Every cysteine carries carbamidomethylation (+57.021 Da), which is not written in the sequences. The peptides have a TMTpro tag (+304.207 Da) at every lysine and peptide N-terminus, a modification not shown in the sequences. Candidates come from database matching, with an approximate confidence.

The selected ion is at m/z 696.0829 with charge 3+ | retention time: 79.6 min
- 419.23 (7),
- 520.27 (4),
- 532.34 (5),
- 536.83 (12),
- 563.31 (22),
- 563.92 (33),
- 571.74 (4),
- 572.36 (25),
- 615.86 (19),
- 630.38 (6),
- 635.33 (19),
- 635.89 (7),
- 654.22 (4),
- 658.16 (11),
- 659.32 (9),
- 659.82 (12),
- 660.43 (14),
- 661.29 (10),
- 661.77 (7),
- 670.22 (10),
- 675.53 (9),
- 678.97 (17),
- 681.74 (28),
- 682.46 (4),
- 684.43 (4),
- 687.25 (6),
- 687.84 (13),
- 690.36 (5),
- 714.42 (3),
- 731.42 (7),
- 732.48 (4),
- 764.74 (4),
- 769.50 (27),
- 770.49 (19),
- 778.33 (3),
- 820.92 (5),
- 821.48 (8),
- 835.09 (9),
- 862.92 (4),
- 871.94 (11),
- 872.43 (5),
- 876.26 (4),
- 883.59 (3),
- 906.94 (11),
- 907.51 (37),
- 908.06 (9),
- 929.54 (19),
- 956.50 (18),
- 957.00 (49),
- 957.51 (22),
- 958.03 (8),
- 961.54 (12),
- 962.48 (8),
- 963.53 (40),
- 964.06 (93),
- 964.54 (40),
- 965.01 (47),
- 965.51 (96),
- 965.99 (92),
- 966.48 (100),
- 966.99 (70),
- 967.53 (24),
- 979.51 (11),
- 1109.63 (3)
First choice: NLQATESLRPLLTAVR
How sure: 90%
Competing matches: none
Molecular formula: C85[13C]7H161N25[15N]2O27; Calculated mass: 2085.2231 Da; Precursor error: +1.8 ppm; Share of listed intensity explained: 20%; Organism: Streptomyces formicae; Neutral mass: 2085.227 Da; Order not shown by the fragments: T5-E6, S7-R9, P10-L11
Fragment assignments:
b1	419.23
b2	532.34
y10²⁺	563.31
b8-H2O²⁺	572.36
b9²⁺	659.82
b3	660.43
b4	731.42
b4 iso1	732.48
b11²⁺	764.74
y7	769.50
b12²⁺	820.92
b13²⁺	871.94
b14²⁺	907.51
b15²⁺	957.00
b6	961.54
b6 iso1	962.48

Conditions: The biological material was derived from Streptomyces formicae. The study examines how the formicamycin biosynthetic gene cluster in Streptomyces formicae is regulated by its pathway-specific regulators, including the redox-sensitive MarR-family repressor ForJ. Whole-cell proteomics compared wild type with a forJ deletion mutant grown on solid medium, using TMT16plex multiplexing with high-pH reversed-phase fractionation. The sample: material: whole-cell biomass; medium: SFM agar; time: 5 days growth. The protein sample was treated with trypsin for digestion. Instrument used: Orbitrap Eclipse. Fragmentation used: CID. Low-resolution MS/MS; allow 0.5 m/z on fragment masses.